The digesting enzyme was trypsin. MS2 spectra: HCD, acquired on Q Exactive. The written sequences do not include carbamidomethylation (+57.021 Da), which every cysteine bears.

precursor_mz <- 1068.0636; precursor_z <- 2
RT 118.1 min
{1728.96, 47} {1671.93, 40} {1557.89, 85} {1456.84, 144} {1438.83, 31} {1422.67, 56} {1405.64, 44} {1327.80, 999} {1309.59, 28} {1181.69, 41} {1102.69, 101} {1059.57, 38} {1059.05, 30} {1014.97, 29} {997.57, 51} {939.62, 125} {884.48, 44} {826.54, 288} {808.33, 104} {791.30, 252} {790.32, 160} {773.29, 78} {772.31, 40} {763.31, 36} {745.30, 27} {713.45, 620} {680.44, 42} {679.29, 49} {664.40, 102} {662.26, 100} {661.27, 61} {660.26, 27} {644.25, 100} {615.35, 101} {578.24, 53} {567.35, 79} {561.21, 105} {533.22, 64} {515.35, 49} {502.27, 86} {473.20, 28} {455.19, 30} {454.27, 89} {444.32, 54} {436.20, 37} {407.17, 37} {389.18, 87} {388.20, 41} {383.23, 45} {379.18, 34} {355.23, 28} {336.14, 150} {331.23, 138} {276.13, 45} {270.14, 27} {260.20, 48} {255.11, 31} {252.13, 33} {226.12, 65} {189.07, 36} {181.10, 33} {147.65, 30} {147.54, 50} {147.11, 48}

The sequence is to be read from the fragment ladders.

Taking the precursor at m/z 1068.0636 with its charge of 2+, we get a neutral mass of 2134.113 Da.

y ions in order from the C-terminus, measured from water plus a proton (19.018):
y1 147.11: +128.09 = K
y2 260.20: +113.09 = L/I
y3 331.23: +71.03 = A
y4 444.32: +113.09 = L/I
y5 515.35: +71.03 = A
y7 713.45: +198.10 = a mass that would fit P + T
y8 826.54: +113.09 = L/I
y9 939.62: +113.08 = L/I
y10 1102.69: +163.07 = Y
y12 1327.80: +225.11 = a mass that would fit P + Q
y13 1456.84: +129.04 = E
y14 1557.89: +101.05 = T
y15 1671.93: +114.04 = N
y16 1728.96: +57.03 = G
From the last y ion to the whole peptide (MH+): 406.16 = a gap, not read here

b ladder from the N-terminus, baseline proton = 1.007:
b2 189.07: +188.06 = a mass that would fit G + M, or S + T
b3 336.14: +147.07 = F
b4 407.17: +71.03 = A
b6 578.24: +171.07 = a mass that would fit G + N
b7 679.29: +101.05 = T
b8 808.33: +129.04 = E
b ion 1309.59: +501.26 = a gap, not read here
b ion 1422.67: +113.08 = L/I

So far the sequence reads <gap 188.06>FAGNTE<gap 225.11>YLL<gap 198.10>ALALK, with masses in place of the unread parts. Read L as L or I.

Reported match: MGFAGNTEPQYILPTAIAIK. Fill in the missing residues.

The gap of 188.06 is MG, calculated 188.062.
The gap of 225.11 is PQ, calculated 225.111.
The gap of 198.10 is PT, calculated 198.100.
The peptide's calculated mass is 2134.113 Da.

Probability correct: 99%
What each peak is:
147.11: y1
260.20: y2
331.23: y3
444.32: y4
515.35: y5
713.45: y7
826.54: y8
939.62: y9
1102.69: y10
1327.80: y12
664.40: y12^2+
1456.84: y13
1557.89: y14
1671.93: y15
1728.96: y16
189.07: b2
336.14: b3
407.17: b4
578.24: b6
679.29: b7
808.33: b8
1309.59: b12
1422.67: b13
1438.83: y13-H2O
561.21: b6-NH3
661.27: b7-H2O
662.26: b7-NH3
790.32: b8-H2O
791.30: b8-NH3
1405.64: b13-NH3
379.18: a4
1059.05: precursor-H2O^2+
226.12: internal-PQ
252.13: internal-PTA-H2O
270.14: internal-PTA
276.13: internal-GFA
383.23: internal-LPTA
389.18: internal-PQY
454.27: internal-PTAIA
502.27: internal-PQYI
567.35: internal-PTAIAI
615.35: internal-PQYIL